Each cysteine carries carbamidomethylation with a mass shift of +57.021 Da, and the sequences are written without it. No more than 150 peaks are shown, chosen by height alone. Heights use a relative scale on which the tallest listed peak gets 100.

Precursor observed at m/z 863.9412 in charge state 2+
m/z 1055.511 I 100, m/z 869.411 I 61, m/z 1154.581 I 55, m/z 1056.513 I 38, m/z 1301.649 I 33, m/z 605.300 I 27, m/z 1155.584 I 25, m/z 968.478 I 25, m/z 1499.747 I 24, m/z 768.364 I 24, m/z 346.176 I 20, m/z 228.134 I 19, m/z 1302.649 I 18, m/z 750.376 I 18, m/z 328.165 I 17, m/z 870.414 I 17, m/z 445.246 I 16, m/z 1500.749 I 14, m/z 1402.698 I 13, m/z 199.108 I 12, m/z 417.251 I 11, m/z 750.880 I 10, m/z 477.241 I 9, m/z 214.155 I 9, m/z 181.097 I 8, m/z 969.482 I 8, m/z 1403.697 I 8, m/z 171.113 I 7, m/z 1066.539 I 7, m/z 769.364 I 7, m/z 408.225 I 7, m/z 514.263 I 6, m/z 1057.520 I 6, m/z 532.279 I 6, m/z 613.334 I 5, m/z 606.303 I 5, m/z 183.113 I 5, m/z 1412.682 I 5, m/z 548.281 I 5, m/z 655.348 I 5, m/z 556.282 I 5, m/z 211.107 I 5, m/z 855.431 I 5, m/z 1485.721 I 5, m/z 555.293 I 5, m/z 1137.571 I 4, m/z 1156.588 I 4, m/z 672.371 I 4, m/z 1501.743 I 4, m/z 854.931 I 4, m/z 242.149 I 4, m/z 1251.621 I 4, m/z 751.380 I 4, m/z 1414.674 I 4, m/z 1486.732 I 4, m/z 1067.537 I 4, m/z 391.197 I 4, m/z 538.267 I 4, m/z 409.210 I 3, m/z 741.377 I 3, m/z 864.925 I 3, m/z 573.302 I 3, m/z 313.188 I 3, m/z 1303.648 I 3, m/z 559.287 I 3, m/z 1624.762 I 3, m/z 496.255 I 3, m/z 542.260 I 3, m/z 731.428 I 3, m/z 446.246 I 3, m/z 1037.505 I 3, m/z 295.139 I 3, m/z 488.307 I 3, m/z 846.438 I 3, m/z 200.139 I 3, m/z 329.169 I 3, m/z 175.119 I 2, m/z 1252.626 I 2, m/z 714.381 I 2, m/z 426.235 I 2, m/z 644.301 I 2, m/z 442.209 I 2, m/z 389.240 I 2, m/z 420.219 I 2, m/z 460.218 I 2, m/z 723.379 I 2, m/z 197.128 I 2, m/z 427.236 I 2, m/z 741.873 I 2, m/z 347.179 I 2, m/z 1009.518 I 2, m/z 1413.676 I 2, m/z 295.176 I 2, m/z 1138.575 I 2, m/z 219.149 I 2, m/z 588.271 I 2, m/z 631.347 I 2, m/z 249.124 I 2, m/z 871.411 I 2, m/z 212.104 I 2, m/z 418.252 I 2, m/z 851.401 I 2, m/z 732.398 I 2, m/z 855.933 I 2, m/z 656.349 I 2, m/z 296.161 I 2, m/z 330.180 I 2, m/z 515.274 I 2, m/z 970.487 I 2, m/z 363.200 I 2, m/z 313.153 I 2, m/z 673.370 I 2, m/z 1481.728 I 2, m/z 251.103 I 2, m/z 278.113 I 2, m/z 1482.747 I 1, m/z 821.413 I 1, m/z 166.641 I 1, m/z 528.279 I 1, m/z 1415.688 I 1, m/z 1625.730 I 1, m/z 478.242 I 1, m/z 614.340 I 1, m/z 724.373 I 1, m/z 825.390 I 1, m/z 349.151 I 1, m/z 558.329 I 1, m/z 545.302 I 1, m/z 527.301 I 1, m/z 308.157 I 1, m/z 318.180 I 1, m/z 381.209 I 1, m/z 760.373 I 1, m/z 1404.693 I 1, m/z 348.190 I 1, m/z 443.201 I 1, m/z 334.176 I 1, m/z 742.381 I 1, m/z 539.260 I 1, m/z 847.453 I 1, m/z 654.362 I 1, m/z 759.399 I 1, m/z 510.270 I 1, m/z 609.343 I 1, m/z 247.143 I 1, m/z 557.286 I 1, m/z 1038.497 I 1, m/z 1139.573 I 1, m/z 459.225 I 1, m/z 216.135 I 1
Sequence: LNPTFVSVTYGAGGSTR - 0.99
Calculated monoisotopic mass: 1725.8686 Da
Error: -0.4 ppm
Matched intensity: 79%
Backbone bonds with an ion: 14 of 16
Source protein: 5,10-methylenetetrahydrofolate reductase (metF, O67422)
Neutral mass: 1725.868 Da
Identified fragments: 171.11: int PT-CO, 175.12: y1, 181.10: int PT-H2O, 199.11: int PT, 200.14: a2, 211.11: b2-NH3, 212.10: int NP, 219.15: int FV-CO, 228.13: b2, 247.14: int FV, 249.12: int TF, 295.14: int NPT-H2O, 308.16: b3-NH3, 313.15: int NPT, 330.18: int TFV-H2O, 334.18: int FVS, 346.18: y3-NH3, 347.18: y3-NH3 isotope, 348.19: int TFV, 349.15: int YGAG, 363.20: y3, 408.23: b4-H2O, 409.21: b4-NH3, 420.22: y4, 426.24: b4, 445.25: int PTFV, 446.25: int PTFV isotope, 460.22: y5-NH3, 477.24: y5, 478.24: y5 isotope, 532.28: int PTFVS, 548.28: y6, 555.29: b5-H2O, 556.28: b5-NH3, 557.29: b5-NH3 isotope, 573.30: b5, 588.27: y7-NH3, 605.30: y7, 606.30: y7 isotope, 631.35: int PTFVSV, 654.36: b6-H2O, 655.35: b6-NH3, 656.35: b6-NH3 isotope, 672.37: b6, 673.37: b6 isotope, 741.38: y15-H2O++, 741.87: y15-H2O++ isotope, 750.38: y15++, 750.88: y15++ isotope, 751.38: y15++ 2nd isotope, 759.40: b7, 768.36: y8, 769.36: y8 isotope, 851.40: y9-H2O, 854.93: prec-H2O++, 855.43: prec-NH3++, 855.93: prec-NH3++ isotope, 869.41: y9, 870.41: y9 isotope, 871.41: y9 2nd isotope, 968.48: y10, 969.48: y10 isotope, 970.49: y10 2nd isotope, 1037.51: y11-H2O, 1055.51: y11, 1056.51: y11 isotope, 1057.52: y11 2nd isotope, 1154.58: y12, 1155.58: y12 isotope, 1156.59: y12 2nd isotope, 1301.65: y13, 1302.65: y13 isotope, 1303.65: y13 2nd isotope, 1402.70: y14, 1403.70: y14 isotope, 1404.69: y14 2nd isotope, 1481.73: y15-H2O, 1499.75: y15, 1500.75: y15 isotope, 1501.74: y15 2nd isotope
Further peaks fit a co-eluting peptide: QIAYNAGYDGSVVLEK (2+), giving 242.15: b2, 313.19: b3, 389.24: y3, 488.31: y4, 731.43: y7, 1009.52: y9, 1066.54: y10, 1137.57: y11, 1251.62: y12, 1485.72: y14

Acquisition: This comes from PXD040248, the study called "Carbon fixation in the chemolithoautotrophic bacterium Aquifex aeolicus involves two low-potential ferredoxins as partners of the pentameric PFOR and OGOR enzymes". The sample comes from Aquifex aeolicus. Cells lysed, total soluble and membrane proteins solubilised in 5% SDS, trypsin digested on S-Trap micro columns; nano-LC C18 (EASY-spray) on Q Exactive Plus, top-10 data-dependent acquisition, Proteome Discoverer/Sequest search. Conditions of this sample: strain: VF5; material: cells; medium: SME mineral medium with H2/CO2 and thiosulfate; time: late exponential phase; extract: soluble fraction. The peptides come from proteins digested with trypsin. Fragmentation was done with HCD.